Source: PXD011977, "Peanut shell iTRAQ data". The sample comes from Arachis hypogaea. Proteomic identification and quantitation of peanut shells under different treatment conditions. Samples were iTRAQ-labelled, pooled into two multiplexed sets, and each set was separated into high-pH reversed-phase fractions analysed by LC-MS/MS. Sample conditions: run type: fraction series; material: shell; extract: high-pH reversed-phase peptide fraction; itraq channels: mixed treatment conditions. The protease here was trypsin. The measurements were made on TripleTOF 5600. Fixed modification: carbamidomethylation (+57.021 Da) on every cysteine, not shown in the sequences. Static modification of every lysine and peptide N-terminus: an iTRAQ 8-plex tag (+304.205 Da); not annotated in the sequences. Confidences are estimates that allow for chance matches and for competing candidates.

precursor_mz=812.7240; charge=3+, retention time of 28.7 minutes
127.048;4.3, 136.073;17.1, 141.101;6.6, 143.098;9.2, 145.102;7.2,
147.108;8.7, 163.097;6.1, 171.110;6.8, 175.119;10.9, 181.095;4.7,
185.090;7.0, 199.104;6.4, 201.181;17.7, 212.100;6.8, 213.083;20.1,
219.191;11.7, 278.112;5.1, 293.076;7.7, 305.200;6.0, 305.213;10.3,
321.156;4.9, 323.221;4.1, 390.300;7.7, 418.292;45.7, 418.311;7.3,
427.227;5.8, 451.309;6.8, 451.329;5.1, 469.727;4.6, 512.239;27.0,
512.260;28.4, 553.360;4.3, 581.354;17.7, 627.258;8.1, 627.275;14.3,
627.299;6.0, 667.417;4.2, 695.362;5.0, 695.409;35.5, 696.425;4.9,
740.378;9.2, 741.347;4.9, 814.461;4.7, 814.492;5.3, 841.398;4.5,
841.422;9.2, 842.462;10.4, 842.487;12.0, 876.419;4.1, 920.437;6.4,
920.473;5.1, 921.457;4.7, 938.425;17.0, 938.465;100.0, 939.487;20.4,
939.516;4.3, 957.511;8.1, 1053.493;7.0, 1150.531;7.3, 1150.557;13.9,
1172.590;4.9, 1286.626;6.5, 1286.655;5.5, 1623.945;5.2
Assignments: y1+ at 175.119; y4+ at 512.239; y5+ at 627.275; y7+ at 841.398; y8+ at 938.465; y8++ at 469.727; y9+ at 1053.493; y10+ at 1150.531; b1+ at 418.292; b2+ at 581.354; b3+ at 695.409; b4+ at 842.462; b5+ at 957.511; b8+ at 1172.590; b9+ at 1286.626; y2-NH3+ at 321.156; y8-H2O+ at 920.437; b5-H2O+ at 939.487; a1+ at 390.300; a2+ at 553.360; a3+ at 667.417; int NP at 212.100; int YN at 278.112; imm Y at 136.073; cleaved tag at 305.213
Call: LYNFN(+0.98)GTGNPDPTLDSSYR
P(correct): 95%
Calculated monoisotopic mass: 2435.1548 Da
Bonds covered: 13 of 18
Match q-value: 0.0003
Observed mass: 2435.150 Da
Order not shown by the fragments: G6-G8, T13-L14, S16-Y18